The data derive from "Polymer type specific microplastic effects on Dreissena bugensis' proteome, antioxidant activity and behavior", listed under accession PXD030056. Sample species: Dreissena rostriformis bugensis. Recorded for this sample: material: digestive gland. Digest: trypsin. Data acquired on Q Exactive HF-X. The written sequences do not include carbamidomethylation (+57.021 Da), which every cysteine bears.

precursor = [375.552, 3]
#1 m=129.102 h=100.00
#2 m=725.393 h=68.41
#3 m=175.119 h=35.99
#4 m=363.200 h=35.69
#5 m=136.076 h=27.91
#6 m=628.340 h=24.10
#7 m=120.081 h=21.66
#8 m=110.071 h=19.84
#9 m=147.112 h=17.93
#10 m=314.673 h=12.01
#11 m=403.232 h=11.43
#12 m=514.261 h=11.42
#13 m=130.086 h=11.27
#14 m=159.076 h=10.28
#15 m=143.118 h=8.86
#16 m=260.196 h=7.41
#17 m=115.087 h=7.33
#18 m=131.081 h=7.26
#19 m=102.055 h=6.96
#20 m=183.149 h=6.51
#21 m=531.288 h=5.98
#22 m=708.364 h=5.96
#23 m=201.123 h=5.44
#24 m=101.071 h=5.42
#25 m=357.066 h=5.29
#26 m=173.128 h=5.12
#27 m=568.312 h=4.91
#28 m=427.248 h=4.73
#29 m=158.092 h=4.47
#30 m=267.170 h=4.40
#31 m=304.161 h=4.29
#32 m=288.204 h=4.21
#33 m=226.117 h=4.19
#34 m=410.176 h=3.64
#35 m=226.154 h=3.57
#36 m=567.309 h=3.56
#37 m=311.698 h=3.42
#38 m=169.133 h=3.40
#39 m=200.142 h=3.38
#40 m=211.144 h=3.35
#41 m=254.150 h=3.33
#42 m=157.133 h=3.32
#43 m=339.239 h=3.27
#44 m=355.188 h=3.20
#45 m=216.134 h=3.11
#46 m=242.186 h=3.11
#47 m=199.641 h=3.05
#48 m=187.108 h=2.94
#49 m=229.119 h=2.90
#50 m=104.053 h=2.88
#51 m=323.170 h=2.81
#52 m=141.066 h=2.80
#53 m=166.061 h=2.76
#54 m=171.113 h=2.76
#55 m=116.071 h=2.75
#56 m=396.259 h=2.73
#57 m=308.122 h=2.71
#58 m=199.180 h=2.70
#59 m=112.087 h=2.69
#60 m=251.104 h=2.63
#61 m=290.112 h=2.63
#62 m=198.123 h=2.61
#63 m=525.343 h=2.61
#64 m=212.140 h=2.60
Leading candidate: TGLKPPQVER 0.99
Modified residues: none
Matched intensity: 50%
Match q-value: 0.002
Protein: Aspartate aminotransferase (DPMN_173417, A0A9D4E5F0)
Location: 384-393
Specificity: one end was not made by the enzyme
Peak annotations: 101.071 is imm. Q, 102.055 is imm. E, 112.087 is imm. R-NH3, 131.081 is a2, 141.066 is b2-H2O, 143.118 is int(GL-CO), 158.092 is y1-NH3, 159.076 is b2, 171.113 is int(GL), 175.119 is y1, 198.123 is int(PQ-CO), 201.123 is int(VE-CO), 226.117 is int(PQ), 226.154 is int(KP), 229.119 is int(VE), 242.186 is int(LK), 254.150 is b3-H2O, 304.161 is y2, 314.673 is y5++, 323.170 is int(PPQ), 339.239 is int(LKP), 363.200 is y6++, 396.259 is int(GLKP), 403.232 is y3, 427.248 is y7++, 514.261 is y4-NH3, 531.288 is y4, 628.340 is y5, 708.364 is y6-NH3, 725.393 is y6